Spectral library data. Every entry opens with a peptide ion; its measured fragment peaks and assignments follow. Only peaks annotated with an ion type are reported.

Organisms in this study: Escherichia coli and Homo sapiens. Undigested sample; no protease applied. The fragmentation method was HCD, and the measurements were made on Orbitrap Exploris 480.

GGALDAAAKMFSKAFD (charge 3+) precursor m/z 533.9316
115.050 : 11 b2
120.081 : 100 immonium F
186.087 : 28 b3
258.107 : 14 internal-DAA
271.178 : 8 internal-AAK
281.112 : 12 y2
300.157 : 11 internal-ALD
567.279 : 7 y5
593.802 : 11 y11++
594.298 : 11 y11++ 13C
651.312 : 35 y12++
707.852 : 12 y13++
714.350 : 11 y6
845.384 : 15 y7
973.469 : 12 y8
1044.532 : 7 y9
P(correct): 99%

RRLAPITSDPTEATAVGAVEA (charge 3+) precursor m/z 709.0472
129.102 : 8 internal-VG-CO
143.118 : 4 internal-AV-CO
157.097 : 2 internal-VG
171.112 : 4 internal-AV
201.087 : 70 y2-H2O
201.121 : 5 internal-VE-CO
219.097 : 12 y2
228.134 : 8 internal-AVG
229.118 : 15 internal-VE
300.155 : 2 y3-H2O
318.166 : 4 y3
357.177 : 3 internal-GAVE
505.791 : 22 b9++
571.269 : 3 internal-PTEATA
604.839 : 5 b11++
669.363 : 14 b12++
704.880 : 11 b13++
746.399 : 15 b14-H2O++
755.405 : 13 b14++
770.405 : 2 y9-H2O
781.919 : 6 b15-H2O++
782.417 : 7 b15-NH3++
790.923 : 48 b15++
840.457 : 15 b16++
868.969 : 55 b17++
895.981 : 3 b18-NH3++
904.488 : 100 b18++
954.021 : 35 b19++
992.560 : 2 b9-H2O
993.552 : 6 b9-NH3
1010.574 : 31 b9
1018.546 : 5 b20++
P(correct): 99%